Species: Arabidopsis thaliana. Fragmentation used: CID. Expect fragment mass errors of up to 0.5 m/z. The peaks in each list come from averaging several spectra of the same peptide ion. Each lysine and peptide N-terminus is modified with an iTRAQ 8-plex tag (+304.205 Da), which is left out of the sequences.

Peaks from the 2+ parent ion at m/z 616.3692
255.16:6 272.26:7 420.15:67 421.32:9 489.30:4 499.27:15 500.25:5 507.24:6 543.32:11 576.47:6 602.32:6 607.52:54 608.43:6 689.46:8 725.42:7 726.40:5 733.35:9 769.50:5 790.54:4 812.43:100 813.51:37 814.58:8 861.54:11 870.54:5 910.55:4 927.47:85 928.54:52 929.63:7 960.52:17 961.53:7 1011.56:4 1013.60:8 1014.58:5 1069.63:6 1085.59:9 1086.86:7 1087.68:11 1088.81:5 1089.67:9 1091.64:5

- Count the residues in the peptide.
  A total of 9 residues.

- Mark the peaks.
  y2 +PR at 272.26 | y5 +GAV at 499.27 | y7 +II at 725.42 | y8 +S at 812.43 | b1 +D at 420.15 | b2 +S at 507.24 | b4 +II at 733.35 | b5 +G at 790.54 | b6 +A at 861.54 | b7 +V at 960.52 | y2-NH3 at 255.16 | b2-H2O at 489.30 | b3-H2O at 602.32 | p-H2O++ at 607.52 | b1 M+1 at 421.32 | y5 M+1 at 500.25 | y8 M+1 at 813.51 | b7 M+1 at 961.53

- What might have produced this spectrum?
  1. DSIIGAVPR (confident)

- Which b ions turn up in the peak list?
  b1, b2, b4, b5, b6 and b7.

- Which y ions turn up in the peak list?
  y2, y5, y7 and y8.

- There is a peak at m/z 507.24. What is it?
  The identity of the m/z 507.24 peak is b2: the first 2 residues (DS), charge 1+.